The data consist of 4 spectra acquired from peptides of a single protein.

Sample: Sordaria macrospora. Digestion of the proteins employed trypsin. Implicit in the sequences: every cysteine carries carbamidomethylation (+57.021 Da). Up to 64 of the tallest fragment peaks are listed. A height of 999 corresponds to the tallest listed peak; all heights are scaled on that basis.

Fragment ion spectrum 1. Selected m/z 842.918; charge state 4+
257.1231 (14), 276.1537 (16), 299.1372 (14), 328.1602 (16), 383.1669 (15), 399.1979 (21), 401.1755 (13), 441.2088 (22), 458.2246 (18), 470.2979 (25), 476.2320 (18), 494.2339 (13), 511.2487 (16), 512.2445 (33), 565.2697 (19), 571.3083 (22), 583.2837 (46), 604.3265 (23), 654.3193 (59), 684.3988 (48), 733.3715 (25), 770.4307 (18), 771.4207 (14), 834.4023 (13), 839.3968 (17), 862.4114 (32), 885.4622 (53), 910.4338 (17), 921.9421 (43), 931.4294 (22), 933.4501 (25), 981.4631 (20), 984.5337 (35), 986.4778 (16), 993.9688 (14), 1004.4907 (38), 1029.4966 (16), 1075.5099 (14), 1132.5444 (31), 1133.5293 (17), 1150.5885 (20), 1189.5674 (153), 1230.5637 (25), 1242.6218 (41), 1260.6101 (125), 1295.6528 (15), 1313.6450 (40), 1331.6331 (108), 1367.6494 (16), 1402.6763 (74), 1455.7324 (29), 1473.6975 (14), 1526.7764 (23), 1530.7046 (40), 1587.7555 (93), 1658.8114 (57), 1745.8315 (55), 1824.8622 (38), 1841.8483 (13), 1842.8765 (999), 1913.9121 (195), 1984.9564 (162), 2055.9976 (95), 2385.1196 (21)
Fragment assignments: {"276.1537": "y2", "476.2320": "y4", "604.3265": "y5", "733.3715": "y6", "862.4114": "y7", "933.4501": "y8", "1004.4907": "y9", "1075.5099": "y10", "1132.5444": "y11", "1189.5674": "y12", "1260.6101": "y13", "1331.6331": "y14", "1402.6763": "y15", "1473.6975": "y16", "1587.7555": "y18", "1658.8114": "y19", "1745.8315": "y20", "1842.8765": "y21", "921.9421": "y21^2+", "1913.9121": "y22", "1984.9564": "y23", "2055.9976": "y24", "2385.1196": "y29", "458.2246": "b4", "571.3083": "b5", "684.3988": "b6", "771.4207": "b7", "885.4622": "b8", "984.5337": "b9", "1242.6218": "b13", "1313.6450": "b14", "1455.7324": "b16", "1526.7764": "b17", "986.4778": "y9-H2O", "494.2339": "y9-NH3^2+", "1824.8622": "y21-H2O", "1295.6528": "b14-H2O", "257.1231": "internal-GGAA", "441.2088": "internal-PSAGGA", "470.2979": "internal-KDLL"}
Interpretation: DVKDLLSNVGSGGAAAAPSAGGAAAAGGAAAEEKAEEK (firm, 99%)

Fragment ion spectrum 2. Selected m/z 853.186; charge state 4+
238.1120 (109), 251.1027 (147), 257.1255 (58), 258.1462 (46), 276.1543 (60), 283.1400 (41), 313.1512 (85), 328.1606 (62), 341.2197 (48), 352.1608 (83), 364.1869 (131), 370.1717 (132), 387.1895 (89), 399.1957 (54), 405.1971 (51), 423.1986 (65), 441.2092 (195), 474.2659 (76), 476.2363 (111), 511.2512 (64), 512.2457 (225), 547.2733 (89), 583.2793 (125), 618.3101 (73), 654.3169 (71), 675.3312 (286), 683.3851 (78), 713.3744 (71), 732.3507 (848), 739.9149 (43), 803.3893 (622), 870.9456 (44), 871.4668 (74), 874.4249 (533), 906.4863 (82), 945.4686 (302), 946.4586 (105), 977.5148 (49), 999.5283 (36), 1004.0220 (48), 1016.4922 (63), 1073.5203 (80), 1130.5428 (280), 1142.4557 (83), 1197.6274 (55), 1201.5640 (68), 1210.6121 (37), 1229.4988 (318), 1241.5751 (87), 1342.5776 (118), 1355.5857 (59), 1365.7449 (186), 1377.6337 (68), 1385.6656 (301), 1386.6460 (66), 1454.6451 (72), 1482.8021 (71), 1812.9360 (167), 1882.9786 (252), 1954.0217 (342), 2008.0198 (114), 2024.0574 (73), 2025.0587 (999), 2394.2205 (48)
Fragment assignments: {"276.1543": "y2", "405.1971": "y3", "476.2363": "y4", "547.2733": "y5", "618.3101": "y6", "675.3312": "y7", "732.3507": "y8", "803.3893": "y9", "874.4249": "y10", "945.4686": "y11", "1016.4922": "y12", "1073.5203": "y13", "1130.5428": "y14", "1201.5640": "y15", "1385.6656": "y17", "713.3744": "b7", "1482.8021": "b14", "870.9456": "b18^2+", "906.4863": "b19^2+", "1882.9786": "b20", "1954.0217": "b21", "977.5148": "b21^2+", "2025.0587": "b22", "2394.2205": "b27", "1197.6274": "b27^2+", "258.1462": "y2-H2O", "387.1895": "y3-H2O", "1365.7449": "b13-H2O", "2008.0198": "b22-NH3", "1004.0220": "b22-H2O^2+", "257.1255": "internal-GGAA", "313.1512": "internal-PSAG", "370.1717": "internal-PSAGG", "441.2092": "internal-PSAGGA"}
Interpretation: ALEGKDVKDLLSNVGSGGAAAAPSAGGAAAAGGAAAEEK (firm, 99%)

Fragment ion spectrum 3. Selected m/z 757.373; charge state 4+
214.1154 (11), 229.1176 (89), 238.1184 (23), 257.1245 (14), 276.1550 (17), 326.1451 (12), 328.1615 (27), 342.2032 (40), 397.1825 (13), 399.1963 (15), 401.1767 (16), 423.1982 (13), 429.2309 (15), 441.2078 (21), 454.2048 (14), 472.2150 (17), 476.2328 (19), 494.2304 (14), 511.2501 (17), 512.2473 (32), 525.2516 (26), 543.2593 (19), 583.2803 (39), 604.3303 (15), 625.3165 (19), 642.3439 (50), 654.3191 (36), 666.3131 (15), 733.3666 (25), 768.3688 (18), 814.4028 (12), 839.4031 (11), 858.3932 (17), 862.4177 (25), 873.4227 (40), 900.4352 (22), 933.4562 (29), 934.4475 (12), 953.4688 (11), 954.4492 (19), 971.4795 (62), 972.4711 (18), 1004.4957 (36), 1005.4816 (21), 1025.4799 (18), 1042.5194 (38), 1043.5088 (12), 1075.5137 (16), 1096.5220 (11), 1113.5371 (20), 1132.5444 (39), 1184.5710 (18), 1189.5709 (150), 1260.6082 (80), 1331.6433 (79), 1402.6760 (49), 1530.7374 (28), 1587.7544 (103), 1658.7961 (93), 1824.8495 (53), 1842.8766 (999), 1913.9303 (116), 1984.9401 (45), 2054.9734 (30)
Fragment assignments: {"276.1550": "y2", "476.2328": "y4", "604.3303": "y5", "733.3666": "y6", "862.4177": "y7", "933.4562": "y8", "1004.4957": "y9", "1075.5137": "y10", "1132.5444": "y11", "1189.5709": "y12", "1260.6082": "y13", "1331.6433": "y14", "666.3131": "y14^2+", "1402.6760": "y15", "1530.7374": "y17", "1587.7544": "y18", "1658.7961": "y19", "873.4227": "y20^2+", "1842.8766": "y21", "1913.9303": "y22", "1984.9401": "y23", "229.1176": "b2", "342.2032": "b3", "429.2309": "b4", "642.3439": "b6", "900.4352": "b10", "971.4795": "b11", "1042.5194": "b12", "1113.5371": "b13", "1184.5710": "b14", "423.1982": "y7-NH3^2+", "494.2304": "y9-NH3^2+", "1824.8495": "y21-H2O", "625.3165": "b6-NH3", "953.4688": "b11-H2O", "954.4492": "b11-NH3", "1025.4799": "b12-NH3", "1096.5220": "b13-NH3", "257.1245": "internal-GGAA", "441.2078": "internal-PSAGGA"}
Interpretation: DLLSNVGSGGAAAAPSAGGAAAAGGAAAEEKAEEK (firm, 99%)

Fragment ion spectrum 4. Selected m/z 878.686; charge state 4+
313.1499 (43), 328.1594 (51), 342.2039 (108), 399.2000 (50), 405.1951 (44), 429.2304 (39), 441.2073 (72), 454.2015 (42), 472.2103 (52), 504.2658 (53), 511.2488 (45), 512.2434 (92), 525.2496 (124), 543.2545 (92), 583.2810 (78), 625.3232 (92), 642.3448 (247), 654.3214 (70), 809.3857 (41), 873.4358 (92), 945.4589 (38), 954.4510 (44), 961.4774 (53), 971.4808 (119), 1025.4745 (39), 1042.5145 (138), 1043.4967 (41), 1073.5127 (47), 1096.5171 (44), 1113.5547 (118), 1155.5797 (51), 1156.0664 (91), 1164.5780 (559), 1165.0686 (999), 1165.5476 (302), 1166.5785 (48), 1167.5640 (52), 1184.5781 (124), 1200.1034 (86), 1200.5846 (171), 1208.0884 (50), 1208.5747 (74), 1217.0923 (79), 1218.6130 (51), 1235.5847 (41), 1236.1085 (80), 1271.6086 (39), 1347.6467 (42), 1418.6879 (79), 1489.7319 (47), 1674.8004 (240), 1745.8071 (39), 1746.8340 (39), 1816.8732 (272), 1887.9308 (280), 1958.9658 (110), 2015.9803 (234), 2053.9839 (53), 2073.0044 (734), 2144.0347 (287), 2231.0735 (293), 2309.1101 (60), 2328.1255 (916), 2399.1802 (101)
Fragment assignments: {"405.1951": "y3", "504.2658": "y4", "961.4774": "y8", "1218.6130": "y10", "1347.6467": "y11", "1418.6879": "y12", "1489.7319": "y13", "1674.8004": "y16", "873.4358": "y17^2+", "1816.8732": "y18", "1887.9308": "y19", "1958.9658": "y20", "2015.9803": "y21", "2073.0044": "y22", "2144.0347": "y23", "2231.0735": "y24", "2328.1255": "y25", "1164.5780": "y25^2+", "2399.1802": "y26", "1200.1034": "y26^2+", "1235.5847": "y27^2+", "342.2039": "b3", "429.2304": "b4", "642.3448": "b6", "971.4808": "b11", "1042.5145": "b12", "1113.5547": "b13", "1184.5781": "b14", "1155.5797": "y25-H2O^2+", "1156.0664": "y25-NH3^2+", "625.3232": "b6-NH3", "954.4510": "b11-NH3", "1025.4745": "b12-NH3", "1096.5171": "b13-NH3", "1166.5785": "b14-H2O", "1167.5640": "b14-NH3", "313.1499": "internal-PSAG", "441.2073": "internal-PSAGGA"}
Interpretation: DLLSNVGSGGAAAAPSAGGAAAAGGAAAEEKAEEKVEEK (firm, 99%)

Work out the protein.
Large ribosomal subunit protein P1 (SMACR_05520, A0A8S8ZTY9).

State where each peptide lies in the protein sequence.
ALEGKDVKDLLSNVGSGGAAAAPSAGGAAAAGGAAAEEK (50-88), DVKDLLSNVGSGGAAAAPSAGGAAAAGGAAAEEKAEEK (55-92), DLLSNVGSGGAAAAPSAGGAAAAGGAAAEEKAEEK (58-92), DLLSNVGSGGAAAAPSAGGAAAAGGAAAEEKAEEKVEEK (58-96).

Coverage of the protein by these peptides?
A total of 47 of 109 residues (43%).